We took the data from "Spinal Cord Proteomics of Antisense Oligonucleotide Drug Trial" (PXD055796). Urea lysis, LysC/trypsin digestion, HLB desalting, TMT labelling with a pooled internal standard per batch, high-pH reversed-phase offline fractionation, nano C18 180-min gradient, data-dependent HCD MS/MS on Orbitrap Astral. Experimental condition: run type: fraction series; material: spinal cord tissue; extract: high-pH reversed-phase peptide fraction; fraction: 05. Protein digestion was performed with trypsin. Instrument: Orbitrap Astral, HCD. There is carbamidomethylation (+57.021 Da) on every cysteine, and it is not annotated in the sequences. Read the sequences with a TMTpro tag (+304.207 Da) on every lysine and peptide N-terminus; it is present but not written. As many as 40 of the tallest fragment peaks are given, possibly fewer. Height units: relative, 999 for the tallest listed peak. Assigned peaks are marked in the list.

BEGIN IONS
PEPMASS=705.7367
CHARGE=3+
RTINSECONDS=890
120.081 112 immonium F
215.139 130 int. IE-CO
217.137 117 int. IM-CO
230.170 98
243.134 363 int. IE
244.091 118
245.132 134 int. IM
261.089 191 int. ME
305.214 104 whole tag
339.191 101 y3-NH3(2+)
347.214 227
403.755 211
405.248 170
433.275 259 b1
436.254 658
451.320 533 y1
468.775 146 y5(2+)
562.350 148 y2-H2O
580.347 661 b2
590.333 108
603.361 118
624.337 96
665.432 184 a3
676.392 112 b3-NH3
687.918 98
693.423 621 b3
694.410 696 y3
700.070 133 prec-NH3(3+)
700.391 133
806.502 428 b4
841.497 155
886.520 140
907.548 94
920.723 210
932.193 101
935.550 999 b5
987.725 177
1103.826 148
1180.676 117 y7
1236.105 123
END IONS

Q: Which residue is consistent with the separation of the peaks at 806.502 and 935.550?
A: The spacing comes out at 129.048. That corresponds to glutamate (E), residue mass 129.043.

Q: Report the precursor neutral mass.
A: Multiplying (m/z − 1.00728) by 3 gives a neutral mass of 2114.188 Da.

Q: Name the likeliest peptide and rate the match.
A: QFLIEIMEINEK (99%)

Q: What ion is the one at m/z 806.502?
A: Identity of m/z 806.502: b4 - the first 4 residues (QFLI), charge 1+.

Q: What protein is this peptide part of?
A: Iron-sulfur cluster co-chaperone protein HscB (HSCB, Q8IWL3), residues 160 to 171.

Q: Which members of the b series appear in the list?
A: b1, b2, b3, b4 and b5.